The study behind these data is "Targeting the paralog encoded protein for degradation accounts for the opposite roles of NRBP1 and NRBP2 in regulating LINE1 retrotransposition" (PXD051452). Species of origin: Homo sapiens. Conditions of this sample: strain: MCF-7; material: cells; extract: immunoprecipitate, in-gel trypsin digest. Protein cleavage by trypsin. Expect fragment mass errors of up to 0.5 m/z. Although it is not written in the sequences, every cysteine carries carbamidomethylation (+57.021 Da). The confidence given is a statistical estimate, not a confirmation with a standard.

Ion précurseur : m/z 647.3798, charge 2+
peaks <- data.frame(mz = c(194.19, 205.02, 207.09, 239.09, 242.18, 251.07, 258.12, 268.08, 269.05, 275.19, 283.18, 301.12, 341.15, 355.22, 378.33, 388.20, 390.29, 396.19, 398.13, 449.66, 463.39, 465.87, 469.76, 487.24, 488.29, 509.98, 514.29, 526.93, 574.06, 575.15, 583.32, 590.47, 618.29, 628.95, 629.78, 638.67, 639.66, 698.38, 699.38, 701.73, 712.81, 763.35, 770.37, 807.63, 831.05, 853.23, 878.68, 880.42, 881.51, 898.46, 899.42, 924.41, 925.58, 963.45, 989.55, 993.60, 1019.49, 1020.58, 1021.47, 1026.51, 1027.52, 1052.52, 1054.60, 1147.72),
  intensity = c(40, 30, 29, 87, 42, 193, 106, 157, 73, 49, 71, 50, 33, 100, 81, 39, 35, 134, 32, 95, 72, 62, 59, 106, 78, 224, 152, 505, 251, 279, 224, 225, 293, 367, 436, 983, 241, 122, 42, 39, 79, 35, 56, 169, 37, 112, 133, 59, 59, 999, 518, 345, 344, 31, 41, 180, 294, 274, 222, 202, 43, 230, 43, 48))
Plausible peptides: no peptide assigned
Observed mass: 1292.745 Da